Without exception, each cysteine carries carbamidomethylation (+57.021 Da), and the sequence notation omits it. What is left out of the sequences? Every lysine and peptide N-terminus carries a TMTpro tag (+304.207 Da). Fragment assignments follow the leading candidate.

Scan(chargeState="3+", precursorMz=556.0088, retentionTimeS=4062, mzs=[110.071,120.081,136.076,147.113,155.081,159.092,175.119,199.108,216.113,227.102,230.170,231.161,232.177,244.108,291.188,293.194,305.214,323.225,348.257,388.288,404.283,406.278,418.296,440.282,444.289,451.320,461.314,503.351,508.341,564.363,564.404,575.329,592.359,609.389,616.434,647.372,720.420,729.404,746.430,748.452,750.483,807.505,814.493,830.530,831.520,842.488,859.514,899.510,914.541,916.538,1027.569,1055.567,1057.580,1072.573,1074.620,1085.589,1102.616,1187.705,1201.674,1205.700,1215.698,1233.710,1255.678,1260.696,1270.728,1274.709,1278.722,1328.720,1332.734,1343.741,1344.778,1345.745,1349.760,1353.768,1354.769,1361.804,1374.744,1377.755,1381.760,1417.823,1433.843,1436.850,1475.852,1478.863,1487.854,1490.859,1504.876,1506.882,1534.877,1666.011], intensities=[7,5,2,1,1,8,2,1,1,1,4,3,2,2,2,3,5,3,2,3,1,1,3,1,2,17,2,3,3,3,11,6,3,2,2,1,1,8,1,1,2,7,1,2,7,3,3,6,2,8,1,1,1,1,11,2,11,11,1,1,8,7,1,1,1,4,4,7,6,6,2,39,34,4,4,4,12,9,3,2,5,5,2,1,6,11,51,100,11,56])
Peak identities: 451.320 (y1 +K), 564.404 (y2 +L), 750.483 (y3 +W), 807.505 (y4 +G), 1205.700 (y8), 461.314 (b1 +R), 231.161 (b1++), 592.359 (b2 +M), 746.430 (b4 +PG), 859.514 (b5 +I), 916.538 (b6 +G), 1102.616 (b7 +W), 1215.698 (b8 +L), 575.329 (b2-NH3), 729.404 (b4-NH3), 842.488 (b5-NH3), 899.510 (b6-NH3), 1085.589 (b7-NH3), 564.363 (a2), 831.520 (a5), 1074.620 (a7), 1187.705 (a8), 1666.011 (precursor), 159.092 (imm. W), 305.214 (whole tag)
Putative IDs:
1. RMPGIGWLK: confident, 99%
Molecular formula: C65[13C]14H130N16[15N]4O16S
Monoisotopic mass: 1665.0045 Da
Mass error: +0.0 ppm
Intensity explained: 33%
Source protein: Caytaxin (Atcay, Q1M168)
Location: 243-251
Protein's organism: Rattus norvegicus
Observed mass: 1665.005 Da
Order taken from the database: P3-G4

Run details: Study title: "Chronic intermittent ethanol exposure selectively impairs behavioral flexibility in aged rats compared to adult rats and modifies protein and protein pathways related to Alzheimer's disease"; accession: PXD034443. Biological source: Rattus norvegicus. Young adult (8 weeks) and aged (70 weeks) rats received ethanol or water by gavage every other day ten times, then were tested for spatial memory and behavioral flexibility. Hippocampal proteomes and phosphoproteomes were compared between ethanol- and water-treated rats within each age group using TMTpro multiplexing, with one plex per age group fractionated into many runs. Recorded for this sample: material: hippocampus; time: aged (70 weeks old at start); tmt mix: ethanol gavage and water gavage rats; fraction: 4. Protein digestion was performed with trypsin. The mass spectrometer used for acquisition was Q Exactive HF.